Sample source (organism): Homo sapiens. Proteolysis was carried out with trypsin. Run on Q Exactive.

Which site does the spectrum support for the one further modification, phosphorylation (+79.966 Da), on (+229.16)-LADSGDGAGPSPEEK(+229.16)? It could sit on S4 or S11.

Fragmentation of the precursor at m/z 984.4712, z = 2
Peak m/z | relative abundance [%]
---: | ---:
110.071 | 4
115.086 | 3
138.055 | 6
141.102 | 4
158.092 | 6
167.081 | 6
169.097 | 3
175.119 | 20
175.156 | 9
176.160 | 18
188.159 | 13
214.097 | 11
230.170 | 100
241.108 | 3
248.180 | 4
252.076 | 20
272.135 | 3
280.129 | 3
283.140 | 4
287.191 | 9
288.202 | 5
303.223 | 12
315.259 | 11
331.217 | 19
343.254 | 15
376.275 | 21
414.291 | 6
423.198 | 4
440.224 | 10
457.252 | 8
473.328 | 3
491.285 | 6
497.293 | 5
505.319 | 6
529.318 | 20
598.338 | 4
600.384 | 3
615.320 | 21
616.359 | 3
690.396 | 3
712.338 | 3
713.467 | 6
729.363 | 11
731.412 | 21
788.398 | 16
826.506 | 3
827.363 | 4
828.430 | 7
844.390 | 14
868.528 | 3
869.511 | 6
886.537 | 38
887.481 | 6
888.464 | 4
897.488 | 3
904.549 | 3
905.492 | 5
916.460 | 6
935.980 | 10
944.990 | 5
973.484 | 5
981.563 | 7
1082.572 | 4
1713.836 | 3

Modification at S11 explains b6 at 788.398, b8 at 916.460 and b9 at 973.484; modification at S4 does not. The peptide is (+229.16)-LADSGDGAGPS(+79.97)PEEK(+229.16), with the modification on S11.

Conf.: 0.99
Ion assignments: 230.17 = whole tag, 376.28 = y1, 731.41 = y4, 529.32 = b3, 788.40 = b6, 343.25 = b1, 315.26 = a1, 414.29 = b2, 916.46 = b8, 505.32 = y2, 973.48 = b9, 1082.57 = y9-H3PO4, 283.14 = GAGP internal, 598.34 = b4-H2O, 888.46 = a8, 897.49 = y6-H3PO4